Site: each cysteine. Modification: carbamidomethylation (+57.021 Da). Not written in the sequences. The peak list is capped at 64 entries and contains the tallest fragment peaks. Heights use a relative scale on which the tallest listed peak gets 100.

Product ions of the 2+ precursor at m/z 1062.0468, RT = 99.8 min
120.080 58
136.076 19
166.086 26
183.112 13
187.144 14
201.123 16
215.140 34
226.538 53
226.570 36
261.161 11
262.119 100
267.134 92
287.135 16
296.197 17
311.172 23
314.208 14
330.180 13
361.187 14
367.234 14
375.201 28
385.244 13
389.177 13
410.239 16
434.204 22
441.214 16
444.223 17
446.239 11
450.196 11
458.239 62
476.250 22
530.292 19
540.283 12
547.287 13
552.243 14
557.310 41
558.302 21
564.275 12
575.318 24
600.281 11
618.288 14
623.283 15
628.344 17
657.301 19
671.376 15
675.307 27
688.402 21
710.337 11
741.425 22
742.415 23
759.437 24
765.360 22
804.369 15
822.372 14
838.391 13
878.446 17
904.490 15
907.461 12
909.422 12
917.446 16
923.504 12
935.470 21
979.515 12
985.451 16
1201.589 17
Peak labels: 120.080 immonium F | 136.076 immonium Y | 166.086 y1 | 183.112 internal TV-H2O | 187.144 internal IT-CO | 201.123 internal TV | 215.140 internal IT | 261.161 internal FI | 262.119 b2 | 267.134 y2 | 287.135 internal GTQ | 296.197 internal ITV-H2O | 314.208 internal ITV | 375.201 b3 | 385.244 internal TVLA | 434.204 internal GTQF | 450.196 internal YGTQ | 458.239 b4-H2O | 476.250 b4 | 557.310 b5-H2O | 575.318 b5 | 618.288 internal PAYGTQ | 671.376 b6-NH3 | 688.402 b6 | 741.425 b7-H2O | 742.415 b7-NH3 | 759.437 b7 | 904.490 b8-H2O | 979.515 b9 | 1201.589 y11
Possible peptides:
- FNITVLAYGPAYGTQFITF [high]
Elemental formula: C104H147N21O27
Theoretical neutral mass: 2122.0775 Da
Cleavages seen: 10 of 18
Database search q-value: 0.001
Source protein: ABC-type dipeptide transport system, periplasmic component (Ferpe_1837, H9UEE5)
Protein's organism: Fervidobacterium pennivorans
Neutral mass: 2122.079 Da
Specificity: one end was not made by the enzyme
Order taken from the database: F1-N2, P10-I17

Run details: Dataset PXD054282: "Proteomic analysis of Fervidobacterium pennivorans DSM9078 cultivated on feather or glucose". The sample under study is from Fervidobacterium pennivorans DSM 9078. The study asks which enzymes the thermophilic anaerobe Fervidobacterium pennivorans DSM 9078 uses to degrade chicken feather keratin. Cells were grown with feather or glucose as the sole carbon source, and both the cellular proteome and the exoproteome were analysed by label-free shotgun proteomics. Recorded for this sample: strain: DSM 9078; genome: CP003260. Protease for the digest: trypsin. Analysis was carried out on Orbitrap Exploris 480.